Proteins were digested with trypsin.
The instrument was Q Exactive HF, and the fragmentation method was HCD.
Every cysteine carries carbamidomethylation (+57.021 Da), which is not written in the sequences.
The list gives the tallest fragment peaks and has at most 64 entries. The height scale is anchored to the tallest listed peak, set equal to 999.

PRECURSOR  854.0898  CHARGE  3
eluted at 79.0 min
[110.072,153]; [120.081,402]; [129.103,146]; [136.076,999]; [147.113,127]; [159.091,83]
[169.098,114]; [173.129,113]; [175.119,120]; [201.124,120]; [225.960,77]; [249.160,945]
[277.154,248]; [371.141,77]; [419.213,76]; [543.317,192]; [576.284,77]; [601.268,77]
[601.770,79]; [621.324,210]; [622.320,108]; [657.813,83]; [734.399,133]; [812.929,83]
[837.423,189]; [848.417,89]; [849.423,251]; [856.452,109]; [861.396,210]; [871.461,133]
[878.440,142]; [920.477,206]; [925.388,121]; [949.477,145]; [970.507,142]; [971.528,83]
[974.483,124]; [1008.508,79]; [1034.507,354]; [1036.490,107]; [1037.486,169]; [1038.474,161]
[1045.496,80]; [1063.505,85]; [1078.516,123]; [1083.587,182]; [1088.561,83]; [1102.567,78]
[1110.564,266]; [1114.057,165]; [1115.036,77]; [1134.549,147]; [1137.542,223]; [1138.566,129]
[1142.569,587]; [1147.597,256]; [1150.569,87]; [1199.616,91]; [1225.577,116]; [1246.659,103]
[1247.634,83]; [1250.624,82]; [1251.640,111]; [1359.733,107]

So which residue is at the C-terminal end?
Arginine [R].

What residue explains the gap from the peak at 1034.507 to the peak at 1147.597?
The peaks are 113.090 apart, matching leucine or isoleucine (L/I) with residue mass 113.084.

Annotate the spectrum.
| m/z | ion |
|---|---|
| 175.119 | y1 |
| 621.324 | y4 |
| 734.399 | y5 |
| 849.423 | y6 |
| 920.477 | y7 |
| 1034.507 | y8 |
| 1147.597 | y9 |
| 1246.659 | y10 |
| 1359.733 | y11 |
| 812.929 | y13^2+ |
| 1114.057 | y18^2+ |
| 1142.569 | y19^2+ |
| 277.154 | b2 |
| 601.268 | b10^2+ |
| 657.813 | b11^2+ |
| 1063.505 | b18^2+ |
| 970.507 | y8-CH4SO |
| 1083.587 | y9-CH4SO |
| 1110.564 | y19-CH4SO^2+ |
| 249.160 | a2 |
| 848.417 | prec-NH3^3+ |
| 110.072 | immonium H |
| 120.081 | immonium F |
| 136.076 | immonium Y |
| 159.091 | immonium W |
| 601.770 | b10^2+ isotope |

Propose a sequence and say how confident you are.
YLGPDNEFHQLVLNADIWLM[Oxidation]R
Reliability: 99%

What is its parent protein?
Uncharacterized protein (F2P81_011895, A0A6A4SRG6), residues 273 to 293; number of other genes with the same peptide: 2.

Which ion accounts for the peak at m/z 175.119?
Identity of m/z 175.119: y1 - the last residue (R), charge 1+.